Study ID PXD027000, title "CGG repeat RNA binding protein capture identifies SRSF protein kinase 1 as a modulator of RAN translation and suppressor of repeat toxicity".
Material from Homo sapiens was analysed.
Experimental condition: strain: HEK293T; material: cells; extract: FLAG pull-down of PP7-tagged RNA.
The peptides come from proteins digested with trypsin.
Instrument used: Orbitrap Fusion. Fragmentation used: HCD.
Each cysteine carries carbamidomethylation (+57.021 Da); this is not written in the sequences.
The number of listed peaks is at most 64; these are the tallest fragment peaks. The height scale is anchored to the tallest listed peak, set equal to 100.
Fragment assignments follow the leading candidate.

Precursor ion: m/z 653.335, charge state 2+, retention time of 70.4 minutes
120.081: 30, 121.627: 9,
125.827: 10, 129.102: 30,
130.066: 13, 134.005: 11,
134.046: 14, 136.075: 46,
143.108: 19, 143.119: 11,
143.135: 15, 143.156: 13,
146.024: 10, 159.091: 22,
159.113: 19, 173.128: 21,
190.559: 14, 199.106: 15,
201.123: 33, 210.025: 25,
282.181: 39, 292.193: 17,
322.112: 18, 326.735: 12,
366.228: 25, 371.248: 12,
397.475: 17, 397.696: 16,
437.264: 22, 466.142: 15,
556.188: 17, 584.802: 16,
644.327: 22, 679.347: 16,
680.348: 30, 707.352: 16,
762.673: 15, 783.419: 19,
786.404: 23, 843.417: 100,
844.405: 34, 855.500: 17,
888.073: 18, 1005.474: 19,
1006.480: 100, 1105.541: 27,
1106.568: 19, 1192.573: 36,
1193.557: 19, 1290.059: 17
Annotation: imm. Y (136.075), a2 (173.128), b2 (201.123), b3-H2O (282.181), y4 (366.228), y5 (437.264), precursor-H2O++ (644.327), y7 (680.348), y8 (843.417), y9 (1006.480), y10 (1105.541), y11 (1192.573)
Peptide call: ISVYYNEATGGK(+4)
Confidence: 99%
Formula: C58H84[2H]4N14O20
Monoisotopic mass: 1304.6550 Da
Explained intensity: 43%
Cleavages seen: 7 of 11
Source protein: Tubulin beta chain (TUBB, P07437)
Residues: 47-58
Species: Homo sapiens
Neutral mass: 1304.655 Da
Order not shown by the fragments: N6-E7, T9-K12